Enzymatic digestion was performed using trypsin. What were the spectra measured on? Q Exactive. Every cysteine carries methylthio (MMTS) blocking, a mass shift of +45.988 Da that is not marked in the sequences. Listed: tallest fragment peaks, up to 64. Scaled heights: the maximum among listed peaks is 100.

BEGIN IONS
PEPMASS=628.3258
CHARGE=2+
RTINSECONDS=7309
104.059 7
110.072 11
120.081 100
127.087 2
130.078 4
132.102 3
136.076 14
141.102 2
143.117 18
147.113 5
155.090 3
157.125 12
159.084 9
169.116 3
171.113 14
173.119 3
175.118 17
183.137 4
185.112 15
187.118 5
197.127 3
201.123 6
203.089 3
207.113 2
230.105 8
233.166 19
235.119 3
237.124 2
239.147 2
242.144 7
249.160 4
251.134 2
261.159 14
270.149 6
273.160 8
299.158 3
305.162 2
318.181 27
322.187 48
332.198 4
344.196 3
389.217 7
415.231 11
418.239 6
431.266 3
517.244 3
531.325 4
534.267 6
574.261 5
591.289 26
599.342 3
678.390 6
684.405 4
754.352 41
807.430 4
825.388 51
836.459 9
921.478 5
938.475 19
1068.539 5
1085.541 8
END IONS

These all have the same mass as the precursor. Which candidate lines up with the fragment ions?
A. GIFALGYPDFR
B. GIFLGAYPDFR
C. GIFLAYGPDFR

C

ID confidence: confident, 99%
Peak labels: y1 = 175.118 | y2 = 322.187 | y4 = 534.267 | y5 = 591.289 | y6 = 754.352 | y7 = 825.388 | y8 = 938.475 | y9 = 1085.541 | b2 = 171.113 | b3 = 318.181 | b4 = 431.266 | y2-NH3 = 305.162 | y4-NH3 = 517.244 | y5-NH3 = 574.261 | a2 = 143.117 | int. IF-CO = 233.166 | int. IF = 261.159 | int. FLA = 332.198 | imm F = 120.081 | imm Y = 136.076